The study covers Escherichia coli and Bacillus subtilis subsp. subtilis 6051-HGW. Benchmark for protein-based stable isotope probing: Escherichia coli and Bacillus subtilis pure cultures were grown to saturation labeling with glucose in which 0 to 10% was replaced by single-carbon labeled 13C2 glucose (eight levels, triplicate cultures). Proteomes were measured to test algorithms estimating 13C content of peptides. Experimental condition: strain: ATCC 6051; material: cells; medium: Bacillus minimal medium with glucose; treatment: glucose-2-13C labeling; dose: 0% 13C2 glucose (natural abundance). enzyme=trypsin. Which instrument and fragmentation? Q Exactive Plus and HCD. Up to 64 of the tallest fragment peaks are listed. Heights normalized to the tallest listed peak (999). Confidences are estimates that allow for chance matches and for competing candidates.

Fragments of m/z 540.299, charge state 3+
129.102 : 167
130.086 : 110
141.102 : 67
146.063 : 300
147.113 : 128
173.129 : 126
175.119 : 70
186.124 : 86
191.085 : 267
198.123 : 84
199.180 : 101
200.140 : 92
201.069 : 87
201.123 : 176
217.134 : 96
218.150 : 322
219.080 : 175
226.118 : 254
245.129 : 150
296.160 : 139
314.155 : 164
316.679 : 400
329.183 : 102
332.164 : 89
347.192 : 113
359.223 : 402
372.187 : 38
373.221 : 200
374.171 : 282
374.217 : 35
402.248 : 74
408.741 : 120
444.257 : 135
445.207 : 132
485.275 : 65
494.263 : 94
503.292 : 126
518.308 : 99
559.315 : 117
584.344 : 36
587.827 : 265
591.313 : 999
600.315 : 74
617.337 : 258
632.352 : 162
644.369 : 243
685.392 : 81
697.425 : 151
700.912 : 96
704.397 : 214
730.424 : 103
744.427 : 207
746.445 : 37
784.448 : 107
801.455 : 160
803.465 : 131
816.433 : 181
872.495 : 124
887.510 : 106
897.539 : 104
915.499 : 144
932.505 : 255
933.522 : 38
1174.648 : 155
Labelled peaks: 147.113 [y1 +K]; 218.150 [y2 +A]; 347.192 [y3 +E]; 494.263 [y4 +F]; 591.313 [y5 +P]; 296.160 [y5++]; 704.397 [y6 +L]; 803.465 [y7 +V]; 932.505 [y8 +E]; 559.315 [y9++ +K[+57.0215]]; 1174.648 [y10 +G]; 587.827 [y10++]; 644.369 [y11++ +I]; 700.912 [y12++ +L]; 744.427 [y13++ +S]; 219.080 [b2 +MS]; 332.164 [b3 +L]; 816.433 [b7]; 915.499 [b8 +V]; 129.102 [y1-H2O]; 130.086 [y1-NH3]; 200.140 [y2-H2O]; 201.123 [y2-NH3]; 329.183 [y3-H2O]; 201.069 [b2-H2O]; 314.155 [b3-H2O]; 191.085 [a2]; 217.134 [int(PF-CO)]; 245.129 [int(PF)]; 372.187 [int(GK[+57.0215]E)]; 374.171 [int(PFE)]; 445.207 [int(PFEA)]; 485.275 [int(IGK[+57.0215]E)]
Ranking:
- MSLIGK[+57.0215]EVLPFEAK - probable
Modified residues: carbamidomethylation on K6; Monoisotopic mass: 1617.8800 Da; Bonds covered: 13 of 13; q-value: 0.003; Protein: Alkyl hydroperoxide reductase C (ahpC, P80239); Protein positions: 1-14; Species: Bacillus subtilis; Residues the ladder does not order: none